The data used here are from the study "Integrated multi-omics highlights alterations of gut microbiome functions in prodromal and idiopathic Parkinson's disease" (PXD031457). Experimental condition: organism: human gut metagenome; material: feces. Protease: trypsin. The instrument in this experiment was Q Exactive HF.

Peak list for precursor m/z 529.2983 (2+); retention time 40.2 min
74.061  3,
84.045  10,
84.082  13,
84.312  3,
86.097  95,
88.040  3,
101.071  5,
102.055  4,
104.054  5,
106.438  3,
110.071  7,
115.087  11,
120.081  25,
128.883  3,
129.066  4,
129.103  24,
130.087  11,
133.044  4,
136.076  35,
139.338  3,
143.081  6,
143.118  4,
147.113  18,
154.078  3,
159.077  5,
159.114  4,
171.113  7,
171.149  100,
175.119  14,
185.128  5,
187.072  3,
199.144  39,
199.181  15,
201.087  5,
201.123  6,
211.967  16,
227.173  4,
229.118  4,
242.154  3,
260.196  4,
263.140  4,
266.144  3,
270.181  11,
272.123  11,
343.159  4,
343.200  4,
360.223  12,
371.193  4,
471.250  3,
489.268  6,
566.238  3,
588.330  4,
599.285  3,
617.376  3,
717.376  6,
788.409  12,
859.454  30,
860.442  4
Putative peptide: VVAAEVENVK
Match probability: 0.99
Modifications: none | Formula: C46H80N12O16 | Precursor error: +0.5 ppm | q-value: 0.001
Fragment ions:
74.061  3 [?],
84.045  10 [immonium E-H2O],
84.082  13 [immonium K-NH3],
84.312  3 [?],
86.097  95 [?],
88.040  3 [?],
101.071  5 [?],
102.055  4 [immonium E],
104.054  5 [?],
106.438  3 [?],
110.071  7 [?],
115.087  11 [?],
120.081  25 [?],
128.883  3 [?],
129.066  4 [?],
129.103  24 [y1-H2O],
130.087  11 [y1-NH3],
133.044  4 [?],
136.076  35 [?],
139.338  3 [?],
143.081  6 [?],
143.118  4 [?],
147.113  18 [y1],
154.078  3 [?],
159.077  5 [?],
159.114  4 [?],
171.113  7 [?],
171.149  100 [a2],
175.119  14 [?],
185.128  5 [?],
187.072  3 [?],
199.144  39 [b2],
199.181  15 [?],
201.087  5 [?],
201.123  6 [?],
211.967  16 [?],
227.173  4 [?],
229.118  4 [?],
242.154  3 [?],
260.196  4 [?],
263.140  4 [?],
266.144  3 [?],
270.181  11 [b3],
272.123  11 [internal-AAE],
343.159  4 [internal-VEN],
343.200  4 [y3-NH3],
360.223  12 [y3],
371.193  4 [internal-VAAE],
471.250  3 [y4-H2O],
489.268  6 [y4],
566.238  3 [?],
588.330  4 [y5],
599.285  3 [?],
617.376  3 [?],
717.376  6 [y6],
788.409  12 [y7],
859.454  30 [y8],
860.442  4 [?]